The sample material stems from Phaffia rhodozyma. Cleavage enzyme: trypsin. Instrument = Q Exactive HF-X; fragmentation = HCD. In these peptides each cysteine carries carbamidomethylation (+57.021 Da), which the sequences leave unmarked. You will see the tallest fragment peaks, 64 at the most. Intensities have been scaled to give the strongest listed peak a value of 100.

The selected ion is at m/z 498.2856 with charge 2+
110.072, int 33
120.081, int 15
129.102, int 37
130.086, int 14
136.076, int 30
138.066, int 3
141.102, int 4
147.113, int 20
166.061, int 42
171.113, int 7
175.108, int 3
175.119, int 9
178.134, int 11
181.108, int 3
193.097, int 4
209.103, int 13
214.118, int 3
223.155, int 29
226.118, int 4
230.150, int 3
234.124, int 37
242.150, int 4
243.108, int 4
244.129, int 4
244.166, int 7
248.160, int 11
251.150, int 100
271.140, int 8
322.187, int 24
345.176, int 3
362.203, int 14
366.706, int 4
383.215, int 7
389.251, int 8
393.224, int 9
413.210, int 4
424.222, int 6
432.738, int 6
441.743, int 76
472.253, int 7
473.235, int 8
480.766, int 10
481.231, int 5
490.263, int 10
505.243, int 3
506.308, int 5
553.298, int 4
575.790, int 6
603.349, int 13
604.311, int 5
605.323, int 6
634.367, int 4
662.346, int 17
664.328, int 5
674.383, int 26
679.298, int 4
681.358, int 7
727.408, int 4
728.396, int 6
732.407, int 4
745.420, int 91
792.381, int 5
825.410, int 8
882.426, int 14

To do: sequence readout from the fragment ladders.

The precursor ion (m/z 498.2856, charge 2+) has a neutral mass of 994.557 Da.

y series, read from the C-terminus, beginning at water plus a proton (19.018):
y1 147.113: +128.095 = K
y2 248.160: +101.047 = T
y3 362.203: +114.043 = N
y4 490.263: +128.060 = Q
y5 603.349: +113.086 = L/I
y6 674.383: +71.034 = A
y7 745.420: +71.037 = A
The gap from the last y ion to the whole peptide (MH+) is 250.14, which corresponds to a gap that fits H + L/I (order open)

b series read N-terminus first; origin at a proton (1.007):
b2 251.150: +250.143 = a gap that fits H + L/I (order open)
b3 322.187: +71.037 = A
b4 393.224: +71.037 = A
b5 506.308: +113.084 = L/I
b6 634.367: +128.059 = Q
(MH+ - H2O) less the final b ion: 343.19 = a stretch that the mass alone does not identify

Together the steps give <gap 250.143>AALQNTK, with each open stretch written as its mass. Leu and Ile weigh the same, so both are written L.

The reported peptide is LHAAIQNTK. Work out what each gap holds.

The gap of 250.143 is LH, calculated 250.143.
Its calculated mass is 994.556 Da, and the precursor gives 994.557.

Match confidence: 99%
Ions assigned:
110.072 → imm H
129.102 → y1-18
130.086 → y1-17
147.113 → y1
181.108 → internal-HA-28
209.103 → internal-HA
223.155 → a2
230.150 → y2-18
242.150 → internal-IQ
243.108 → internal-QN
248.160 → y2
251.150 → b2
322.187 → b3
345.176 → y3-17
362.203 → y3
393.224 → b4
432.738 → y8-18^2
441.743 → y8^2
472.253 → y4-18
473.235 → y4-17
490.263 → y4
506.308 → b5
603.349 → y5
634.367 → b6
674.383 → y6
727.408 → y7-18
728.396 → y7-17
745.420 → y7